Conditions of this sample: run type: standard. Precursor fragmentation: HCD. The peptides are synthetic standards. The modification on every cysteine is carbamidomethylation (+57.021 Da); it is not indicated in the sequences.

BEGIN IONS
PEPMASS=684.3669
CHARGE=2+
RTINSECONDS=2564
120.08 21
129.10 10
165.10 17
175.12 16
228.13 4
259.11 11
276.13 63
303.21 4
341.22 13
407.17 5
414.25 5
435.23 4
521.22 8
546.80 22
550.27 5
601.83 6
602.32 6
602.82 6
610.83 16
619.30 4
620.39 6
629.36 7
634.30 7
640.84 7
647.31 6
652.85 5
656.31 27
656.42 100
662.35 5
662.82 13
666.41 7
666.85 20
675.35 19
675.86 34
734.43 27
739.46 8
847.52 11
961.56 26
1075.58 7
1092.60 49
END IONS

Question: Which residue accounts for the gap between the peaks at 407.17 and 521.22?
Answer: For a gap of 114.05, the match is asparagine (N), with residue mass 114.04.

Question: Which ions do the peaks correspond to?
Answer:
* 175.12 = y1 +R
* 303.21 = y2 +K
* 620.39 = y5 +GFL
* 734.43 = y6 +N
* 847.52 = y7 +I
* 961.56 = y8 +N
* 1092.60 = y9 +M
* 546.80 = y9++
* 610.83 = y10++ +Q
* 276.13 = b2 +FQ
* 407.17 = b3 +M
* 521.22 = b4 +N
* 634.30 = b5 +I
* 1075.58 = y9-NH3
* 602.32 = y10-NH3++
* 259.11 = b2-NH3
* 675.35 = precursor-H2O++
* 675.86 = precursor-NH3++
* 228.13 = internal-NI
* 120.08 = F immonium
* 602.82 = y10-NH3++ M+1

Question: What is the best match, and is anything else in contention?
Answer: FQMNINGFLKR [0.99]

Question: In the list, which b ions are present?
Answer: b2, b3, b4 and b5.

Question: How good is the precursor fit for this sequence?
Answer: The calculated m/z equals 684.3663; accordingly, the error equals +0.9 ppm.